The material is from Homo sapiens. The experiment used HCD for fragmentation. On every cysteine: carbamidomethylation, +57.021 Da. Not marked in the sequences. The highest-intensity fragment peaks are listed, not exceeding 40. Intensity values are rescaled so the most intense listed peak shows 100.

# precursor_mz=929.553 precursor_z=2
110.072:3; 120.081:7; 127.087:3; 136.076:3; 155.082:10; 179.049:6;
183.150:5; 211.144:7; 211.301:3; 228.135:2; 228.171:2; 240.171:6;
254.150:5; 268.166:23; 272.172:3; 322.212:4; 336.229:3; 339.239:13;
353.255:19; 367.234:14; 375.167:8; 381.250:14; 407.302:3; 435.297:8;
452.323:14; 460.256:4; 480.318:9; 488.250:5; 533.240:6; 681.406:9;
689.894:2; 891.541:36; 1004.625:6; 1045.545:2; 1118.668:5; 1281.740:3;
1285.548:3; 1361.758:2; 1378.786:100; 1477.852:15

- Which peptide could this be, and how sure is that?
  GPLIVPYNLPLPGGVVPR
ID confidence: firm, 99%

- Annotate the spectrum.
  127.087 is a(2), 136.076 is imm(Y), 155.082 is b(2), 183.150 is int PL-CO, 211.144 is int PL, 228.135 is int NL, 240.171 is a(3), 268.166 is b(3), 272.172 is y(2), 353.255 is a(4), 375.167 is int PYN, 381.250 is b(4), 452.323 is a(5), 480.318 is b(5), 488.250 is int PYNL, 681.406 is y(7), 689.894 is y(13)++, 891.541 is y(9), 1004.625 is y(10), 1118.668 is y(11), 1281.740 is y(12), 1361.758 is y(13)-NH3, 1378.786 is y(13), 1477.852 is y(14)